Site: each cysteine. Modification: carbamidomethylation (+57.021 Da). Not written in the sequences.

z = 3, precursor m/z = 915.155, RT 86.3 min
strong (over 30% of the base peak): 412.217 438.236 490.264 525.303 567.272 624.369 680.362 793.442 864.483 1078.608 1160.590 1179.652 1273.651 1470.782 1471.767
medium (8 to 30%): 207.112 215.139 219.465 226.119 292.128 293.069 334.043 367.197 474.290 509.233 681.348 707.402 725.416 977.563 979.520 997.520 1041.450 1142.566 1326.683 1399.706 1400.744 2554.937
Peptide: PAGSVLVTGGTGYIGSFTTLALLEAGYK
Match confidence: 99%
Competing matches: -
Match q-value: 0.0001
Source protein: UDP-glucose 4-epimerase (ASPBRDRAFT_190464, A0A1L9UZN8)
Protein positions: 2-29
Species: Aspergillus brasiliensis
Observed mass: 2742.443 Da
Peak identities: y3 +GYK at 367.197, y4 +A at 438.236, y5 +E at 567.272, y6 +L at 680.362, y7 +L at 793.442, y8 +A at 864.483, y9 +L at 977.563, y10 +T at 1078.608, y11 +T at 1179.652, y14 +GSF at 1470.782, b3 +PAG at 226.119, b5 +SV at 412.217, b6 +L at 525.303, b7 +V at 624.369, b8 +T at 725.416, b12 at 997.520, b13 +Y at 1160.590, b8-H2O at 707.402, b12-H2O at 979.520, b13-H2O at 1142.566, b16-H2O at 1399.706, int TL at 215.139, int GSF at 292.128

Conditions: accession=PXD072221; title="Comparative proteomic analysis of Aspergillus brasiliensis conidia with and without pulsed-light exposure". The sample was prepared from Aspergillus brasiliensis CBS 101740. The digestion used trypsin. Mass spectrometer: Q Exactive HF.